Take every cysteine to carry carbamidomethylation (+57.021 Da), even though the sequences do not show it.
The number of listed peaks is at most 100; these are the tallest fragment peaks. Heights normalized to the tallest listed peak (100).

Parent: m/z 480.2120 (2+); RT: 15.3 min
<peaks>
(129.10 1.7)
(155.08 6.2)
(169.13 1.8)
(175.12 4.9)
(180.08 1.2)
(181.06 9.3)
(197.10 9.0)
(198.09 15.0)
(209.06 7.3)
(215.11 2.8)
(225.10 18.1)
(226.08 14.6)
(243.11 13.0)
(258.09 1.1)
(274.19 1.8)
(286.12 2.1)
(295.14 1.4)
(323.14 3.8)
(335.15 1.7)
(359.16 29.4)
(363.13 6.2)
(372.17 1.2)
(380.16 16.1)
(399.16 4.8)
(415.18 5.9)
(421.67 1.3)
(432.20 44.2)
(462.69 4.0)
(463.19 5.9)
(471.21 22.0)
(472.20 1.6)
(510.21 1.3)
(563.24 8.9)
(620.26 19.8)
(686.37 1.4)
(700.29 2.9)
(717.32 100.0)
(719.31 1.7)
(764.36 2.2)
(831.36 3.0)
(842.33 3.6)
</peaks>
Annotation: 175.12 [y1]; 432.20 [y3]; 563.24 [y4]; 620.26 [y5]; 717.32 [y6]; 359.16 [y6^2+]; 831.36 [y7]; 243.11 [b2]; 415.18 [y3-NH3]; 700.29 [y6-NH3]; 225.10 [b2-H2O]; 226.08 [b2-NH3]; 323.14 [b3-NH3]; 380.16 [b4-NH3]; 510.21 [b5-H2O]; 215.11 [a2]; 471.21 [prec-H2O^2+]; 155.08 [internal-PG]; 258.09 [internal-PC]; 286.12 [internal-PGM]
Best candidate: QNPGMPCR (99%)
PTMs: only the fixed ones
Chemical formula: C37H62N14O12S2
Calculated monoisotopic mass: 958.4113 Da
Precursor mass error: -1.9 ppm
Cleavages seen: 6 of 7
Source protein: N-acyl-aromatic-L-amino acid amidohydrolase (carboxylate-forming) (Acy3, Q91XE4)
Location: 145-152
Protein's organism: Mus musculus
Measured neutral mass: 958.409 Da
Residues the ladder does not order: P6-C7

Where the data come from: In terms of species, the sample is from Mus musculus. Sample details: material: kidney; time: adult; extract: 80S ribosome (monosome) proteins. Peptides were generated by digestion with trypsin. Fragmentation: HCD; instrument: Orbitrap Fusion Lumos.